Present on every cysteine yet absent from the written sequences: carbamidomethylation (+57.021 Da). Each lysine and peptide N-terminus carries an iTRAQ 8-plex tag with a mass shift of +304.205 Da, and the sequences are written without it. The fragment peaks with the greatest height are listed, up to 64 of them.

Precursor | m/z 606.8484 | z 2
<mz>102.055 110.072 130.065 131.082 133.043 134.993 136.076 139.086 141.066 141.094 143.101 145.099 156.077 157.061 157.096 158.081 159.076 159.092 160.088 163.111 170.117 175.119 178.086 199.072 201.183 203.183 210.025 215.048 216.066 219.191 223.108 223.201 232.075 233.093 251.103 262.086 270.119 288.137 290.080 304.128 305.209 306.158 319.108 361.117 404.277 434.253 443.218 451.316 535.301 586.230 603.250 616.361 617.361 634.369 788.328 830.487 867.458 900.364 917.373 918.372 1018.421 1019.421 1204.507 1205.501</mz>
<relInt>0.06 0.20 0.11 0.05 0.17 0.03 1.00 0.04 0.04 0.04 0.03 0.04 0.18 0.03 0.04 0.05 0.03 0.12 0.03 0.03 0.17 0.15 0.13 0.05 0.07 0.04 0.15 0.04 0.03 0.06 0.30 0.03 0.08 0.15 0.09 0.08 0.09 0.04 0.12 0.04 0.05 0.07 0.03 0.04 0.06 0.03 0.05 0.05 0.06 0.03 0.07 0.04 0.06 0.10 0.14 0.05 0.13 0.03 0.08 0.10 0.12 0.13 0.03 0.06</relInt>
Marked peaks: y1 156.077, y2 270.119, b1 434.253, b2 535.301, b3 634.369, b5 830.487, b3-18 616.361, E immonium 102.055, H immonium 110.072, cleaved tag 305.209
First choice: ETVPVINH - 75%
Observed mass: 1211.682 Da

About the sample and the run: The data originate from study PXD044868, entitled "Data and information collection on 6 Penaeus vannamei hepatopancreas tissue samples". Organism of origin: Penaeus vannamei. Proteins were subjected to digestion with trypsin. MS/MS acquired on Q Exactive HF.